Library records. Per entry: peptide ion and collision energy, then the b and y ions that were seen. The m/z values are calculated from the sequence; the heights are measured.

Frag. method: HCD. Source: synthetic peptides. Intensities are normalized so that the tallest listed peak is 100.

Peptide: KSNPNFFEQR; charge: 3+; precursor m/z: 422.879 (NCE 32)
[175.119,52] y1
[216.134,6] b2
[290.148,4] y4²⁺
[303.178,75] y2
[330.177,32] b3
[427.230,7] b4
[432.220,100] y3
[541.273,23] b5
[579.289,63] y4
[688.341,10] b6
[726.357,24] y5
[840.400,7] y6

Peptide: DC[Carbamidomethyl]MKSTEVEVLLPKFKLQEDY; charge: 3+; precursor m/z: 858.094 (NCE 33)
[182.081,56] y1
[276.065,88] b2
[297.108,18] y2
[407.105,17] b3
[426.665,13] b7²⁺
[476.199,21] b8²⁺
[535.200,7] b4
[535.779,7] y8²⁺
[540.720,81] b9²⁺
[584.306,57] y9²⁺
[590.255,35] b10²⁺
[622.232,8] b5
[640.848,17] y10²⁺
[646.797,6] b11²⁺
[795.388,20] y6
[852.323,28] b7
[889.447,9] b15²⁺
[942.457,21] y7
[951.391,29] b8
[1019.541,10] y17²⁺
[1070.552,10] y8
[1080.434,72] b9
[1083.588,10] y18²⁺
[1167.604,100] y9
[1179.502,39] b10
[1280.688,14] y10
[1292.586,11] b11
[1393.773,8] y11

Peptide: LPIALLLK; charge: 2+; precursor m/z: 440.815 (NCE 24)
[147.113,2] y1
[211.144,8] b2
[260.197,1] y2
[324.228,2] b3
[335.747,2] y6²⁺
[373.281,1] y3
[384.273,100] y7²⁺
[395.265,1] b4
[486.365,1] y4
[508.349,1] b5
[557.402,6] y5
[621.433,2] b6
[670.486,14] y6
[734.517,1] b7
[767.539,12] y7

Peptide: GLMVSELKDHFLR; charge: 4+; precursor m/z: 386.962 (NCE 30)
[171.113,18] b2
[175.119,34] y1
[286.669,6] y4²⁺
[288.203,16] y2
[344.182,5] y5²⁺
[382.208,3] y9³⁺
[408.230,19] y6²⁺
[415.231,4] y10³⁺
[435.271,17] y3
[464.772,35] y7²⁺
[529.293,12] y8²⁺
[572.330,52] y4
[572.809,100] y9²⁺
[622.343,22] y10²⁺
[687.357,52] y5
[815.452,27] y6
[928.536,11] y7

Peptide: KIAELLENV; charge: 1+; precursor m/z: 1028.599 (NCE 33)
[232.129,21] y2
[442.266,47] b4
[555.350,100] b5
[668.434,97] b6
[797.477,71] b7
[911.520,38] b8

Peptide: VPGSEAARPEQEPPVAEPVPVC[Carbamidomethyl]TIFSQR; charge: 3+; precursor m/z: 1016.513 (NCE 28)
[175.119,13] y1
[197.128,25] b2
[470.225,7] b5
[537.278,9] y4
[554.284,72] y9²⁺
[612.299,9] b7
[626.302,16] b12²⁺
[652.345,21] y11²⁺
[674.828,28] b13²⁺
[723.355,26] b14²⁺
[768.400,8] b8
[772.889,26] b15²⁺
[808.407,18] b16²⁺
[872.929,45] b17²⁺
[898.972,46] y16²⁺
[911.440,23] y7
[921.455,14] b18²⁺
[963.493,9] y17²⁺
[970.989,13] b19²⁺
[1107.562,100] y9
[1251.596,47] b12
[1303.683,73] y11
[1432.725,14] y12
[1503.762,19] y13
[1744.850,12] b17

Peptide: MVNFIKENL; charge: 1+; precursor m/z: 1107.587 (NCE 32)
[231.116,13] b2
[345.159,100] b3
[492.228,82] b4
[503.282,70] y4
[605.312,20] b5
[616.366,16] y5
[862.449,36] b7
[976.492,16] b8

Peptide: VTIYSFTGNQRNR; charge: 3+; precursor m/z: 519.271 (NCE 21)
[201.123,20] b2
[314.207,1] b3
[372.697,1] y6²⁺
[423.220,2] y7²⁺
[477.271,2] b4
[496.755,5] y8²⁺
[540.271,36] y9²⁺
[621.802,82] y10²⁺
[678.344,100] y11²⁺
[728.868,37] y12²⁺